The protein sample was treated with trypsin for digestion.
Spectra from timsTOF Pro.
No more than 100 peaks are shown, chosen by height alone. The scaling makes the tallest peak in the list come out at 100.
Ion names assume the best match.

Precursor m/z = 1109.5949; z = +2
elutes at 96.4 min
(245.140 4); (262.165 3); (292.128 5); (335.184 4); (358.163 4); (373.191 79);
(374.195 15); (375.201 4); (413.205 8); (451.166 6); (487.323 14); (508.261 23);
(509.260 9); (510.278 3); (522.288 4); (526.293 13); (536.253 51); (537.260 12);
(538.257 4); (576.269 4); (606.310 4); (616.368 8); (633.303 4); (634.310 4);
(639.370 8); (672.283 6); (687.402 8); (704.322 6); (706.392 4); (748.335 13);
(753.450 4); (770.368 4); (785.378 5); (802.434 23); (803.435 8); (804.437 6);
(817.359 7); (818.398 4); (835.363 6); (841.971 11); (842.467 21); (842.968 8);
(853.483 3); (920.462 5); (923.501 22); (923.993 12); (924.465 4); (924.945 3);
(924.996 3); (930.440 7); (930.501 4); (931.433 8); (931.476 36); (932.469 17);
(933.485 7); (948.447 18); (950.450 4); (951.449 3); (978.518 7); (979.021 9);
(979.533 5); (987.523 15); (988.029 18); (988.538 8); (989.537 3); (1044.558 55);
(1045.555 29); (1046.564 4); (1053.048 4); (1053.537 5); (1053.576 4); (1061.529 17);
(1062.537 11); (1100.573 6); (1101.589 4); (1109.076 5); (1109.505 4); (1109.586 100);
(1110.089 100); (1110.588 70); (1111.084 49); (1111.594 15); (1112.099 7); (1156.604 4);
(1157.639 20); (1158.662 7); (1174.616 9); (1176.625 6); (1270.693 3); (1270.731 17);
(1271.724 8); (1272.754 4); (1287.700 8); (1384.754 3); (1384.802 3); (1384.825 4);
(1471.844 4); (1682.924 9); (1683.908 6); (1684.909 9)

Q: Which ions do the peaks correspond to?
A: y4 at 487.323, y5 +E at 616.368, y6 +A at 687.402, y7 +D at 802.434, y8 +E at 931.476, y9 +I at 1044.558, y10 +I at 1157.639, y11 +L at 1270.731, y15 at 1682.924, y15^2 at 841.971, y16^2 +Y at 923.501, y17^2 +Q at 987.523, y18^2 +M at 1053.048, b3 +LMQ at 373.191, b4 +Y at 536.253, b5 +P at 633.303, b6 +D at 748.335, b7 +S at 835.363, b8 +I at 948.447, b9 +L at 1061.529, b10 +I at 1174.616, b11 +I at 1287.700, y17-H2O^2 at 978.518, b7-H2O at 817.359, b8-H2O at 930.440, b8-NH3 at 931.433, b10-H2O at 1156.604, b11-NH3 at 1270.693, a4 at 508.261, precursor-H2O^2 at 1100.573, precursor^2 at 1109.586, internal QY at 292.128, internal IED at 358.163, internal PDSI at 413.205, internal PDSILI at 639.370, b3 13C at 374.195, b3 13C2 at 375.201, a4 13C at 509.260, b4 13C at 537.260, y7 13C at 803.435, y7 13C2 at 804.437, y15^2 13C at 842.467, y15^2 13C2 at 842.968, y17-H2O^2 13C at 979.021, y17^2 13C at 988.029, y17^2 13C2 at 988.538, y9 13C at 1045.555, y9 13C2 at 1046.564, b9 13C at 1062.537, precursor^2 13C at 1110.089, precursor^2 13C2 at 1110.588, precursor^2 13C3 at 1111.084, y11 13C at 1271.724

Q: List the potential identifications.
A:
1) LMQYPDSILIIEDAENIIK (firm)

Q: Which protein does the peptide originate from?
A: ATPase AAA-type core domain-containing protein (EDS130_LOCUS30872, A0A814D590, Adineta ricciae), residues 284 to 302; it is shared, with other genes numbering 15.

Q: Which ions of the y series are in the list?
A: y4, y5, y6, y7, y8, y9, y10, y11, y15, y16, y17 and y18.

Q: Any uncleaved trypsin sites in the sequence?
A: Zero missed sites.

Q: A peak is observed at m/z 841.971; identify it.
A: It is y15^2 at m/z 841.971: the last 15 residues (PDSILIIEDAENIIK), charge 2+.